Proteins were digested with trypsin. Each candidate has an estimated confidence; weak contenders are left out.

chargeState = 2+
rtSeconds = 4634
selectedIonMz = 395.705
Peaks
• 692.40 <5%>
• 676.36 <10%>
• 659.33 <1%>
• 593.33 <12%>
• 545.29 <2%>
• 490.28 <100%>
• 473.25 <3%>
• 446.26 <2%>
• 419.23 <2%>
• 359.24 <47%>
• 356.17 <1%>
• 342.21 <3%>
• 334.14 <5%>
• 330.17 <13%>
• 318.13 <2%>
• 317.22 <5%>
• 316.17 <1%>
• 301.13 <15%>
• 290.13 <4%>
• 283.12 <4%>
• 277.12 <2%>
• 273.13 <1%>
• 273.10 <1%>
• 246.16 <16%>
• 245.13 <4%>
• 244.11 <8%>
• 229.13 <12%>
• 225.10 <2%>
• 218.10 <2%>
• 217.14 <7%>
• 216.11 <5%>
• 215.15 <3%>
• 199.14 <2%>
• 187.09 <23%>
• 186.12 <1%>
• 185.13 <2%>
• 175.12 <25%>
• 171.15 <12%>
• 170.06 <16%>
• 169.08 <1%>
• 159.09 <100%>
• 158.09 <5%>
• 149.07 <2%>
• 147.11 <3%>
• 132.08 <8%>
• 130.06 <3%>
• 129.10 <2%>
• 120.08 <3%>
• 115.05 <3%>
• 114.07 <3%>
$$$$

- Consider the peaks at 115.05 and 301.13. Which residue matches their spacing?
  The difference is 186.08, which corresponds to tryptophan (W), residue mass 186.08.

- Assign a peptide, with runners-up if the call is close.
  GGWMIAR
Confidence in the match: 0.99

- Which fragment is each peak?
  115.05 = b2, 158.09 = y1-NH3, 159.09 = imm(W), 175.12 = y1, 185.13 = int IA, 216.11 = int GW-CO, 217.14 = int MI-CO, 229.13 = y2-NH3, 244.11 = int GW, 245.13 = int MI, 246.16 = y2, 273.13 = a3, 283.12 = b3-H2O, 290.13 = int WM-CO, 301.13 = b3, 316.17 = int MIA, 318.13 = int WM, 330.17 = y5-NH3^2+, 342.21 = y3-NH3, 359.24 = y3, 473.25 = y4-NH3, 490.28 = y4, 659.33 = y5-NH3, 676.36 = y5